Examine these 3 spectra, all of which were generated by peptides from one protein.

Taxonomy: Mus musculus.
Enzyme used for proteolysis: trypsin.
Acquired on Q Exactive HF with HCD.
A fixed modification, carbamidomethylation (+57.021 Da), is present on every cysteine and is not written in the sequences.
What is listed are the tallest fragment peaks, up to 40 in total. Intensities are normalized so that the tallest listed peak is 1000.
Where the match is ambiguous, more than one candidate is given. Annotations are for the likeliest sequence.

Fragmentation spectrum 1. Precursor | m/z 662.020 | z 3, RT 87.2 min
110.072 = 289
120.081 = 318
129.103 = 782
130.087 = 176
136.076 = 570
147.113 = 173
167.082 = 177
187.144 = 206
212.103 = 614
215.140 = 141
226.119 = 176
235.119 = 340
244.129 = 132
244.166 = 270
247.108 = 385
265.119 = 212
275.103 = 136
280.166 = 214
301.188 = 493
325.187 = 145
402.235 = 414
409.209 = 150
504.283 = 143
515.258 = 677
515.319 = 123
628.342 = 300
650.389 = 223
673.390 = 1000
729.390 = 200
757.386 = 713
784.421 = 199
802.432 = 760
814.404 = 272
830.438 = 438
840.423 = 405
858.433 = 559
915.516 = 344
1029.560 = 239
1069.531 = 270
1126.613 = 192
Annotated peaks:
147.113	y1
244.166	y2
301.188	y3
402.235	y4
515.319	y5
673.390	y7
802.432	y8
915.516	y9
1029.560	y10
1126.613	y11
515.258	b5
628.342	b6
757.386	b7
858.433	b8
1069.531	b10
129.103	y1-18
130.087	y1-17
784.421	y8-18
840.423	b8-18
729.390	a7
830.438	a8
187.144	internal TL-28
212.103	internal PN
215.140	internal TL
325.187	internal PNL
Top hit: GSRVDIETPNLEGTLTGPK
Est. probability: 0.99

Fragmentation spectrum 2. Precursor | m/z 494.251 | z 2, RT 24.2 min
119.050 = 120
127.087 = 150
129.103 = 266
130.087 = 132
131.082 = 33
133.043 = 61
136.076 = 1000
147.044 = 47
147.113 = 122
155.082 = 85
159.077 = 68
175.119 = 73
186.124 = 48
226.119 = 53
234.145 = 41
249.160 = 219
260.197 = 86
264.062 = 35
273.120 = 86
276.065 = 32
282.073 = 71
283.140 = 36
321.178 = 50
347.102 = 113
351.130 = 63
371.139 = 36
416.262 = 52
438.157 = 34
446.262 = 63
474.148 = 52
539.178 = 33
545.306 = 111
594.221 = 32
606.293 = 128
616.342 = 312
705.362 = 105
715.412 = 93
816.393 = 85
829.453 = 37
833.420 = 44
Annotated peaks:
147.113	y1
260.197	y2
446.262	y4
606.293	y5
705.362	y6
833.420	y7
155.082	b2
283.140	b3
129.103	y1-18
130.087	y1-17
816.393	y7-17
127.087	a2
347.102	internal CGE
133.043	Imm-C(cam)
Top hit: GPQVCGELK
Est. probability: 0.99

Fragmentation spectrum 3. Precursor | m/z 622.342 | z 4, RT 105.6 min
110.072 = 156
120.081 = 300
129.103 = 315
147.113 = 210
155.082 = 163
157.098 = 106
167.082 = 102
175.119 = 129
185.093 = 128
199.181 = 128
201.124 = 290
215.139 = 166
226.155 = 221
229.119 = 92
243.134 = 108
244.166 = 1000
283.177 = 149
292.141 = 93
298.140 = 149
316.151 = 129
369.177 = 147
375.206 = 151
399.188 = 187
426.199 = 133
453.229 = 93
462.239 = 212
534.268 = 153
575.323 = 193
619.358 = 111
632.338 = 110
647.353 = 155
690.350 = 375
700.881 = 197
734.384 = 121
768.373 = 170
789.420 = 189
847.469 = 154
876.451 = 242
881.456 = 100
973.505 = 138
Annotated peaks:
147.113	y1
244.166	y2
375.206	y3
462.239	y4
575.323	y5
690.350	y6
789.420	y7
876.451	y8
973.505	y9
243.134	b2
534.268	b5
647.353	b6
734.384	b7
847.469	b8
700.881	b14^2+
129.103	y1-18
226.155	y2-18
215.139	a2
619.358	a6
155.082	internal GP
157.098	internal GV
167.082	internal PS-18
185.093	internal PS
201.124	internal LS
229.119	internal DL
283.177	internal KGP
292.141	internal GPH
298.140	internal DLS-18
316.151	internal DLS
369.177	internal PGVD
399.188	internal PSVD
110.072	Imm-H
Top hit: LEGPHLSLKGPGVDLPSVDLSMPK
Est. probability: 0.99

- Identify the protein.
  AHNAK nucleoprotein (Ahnak, E9Q616).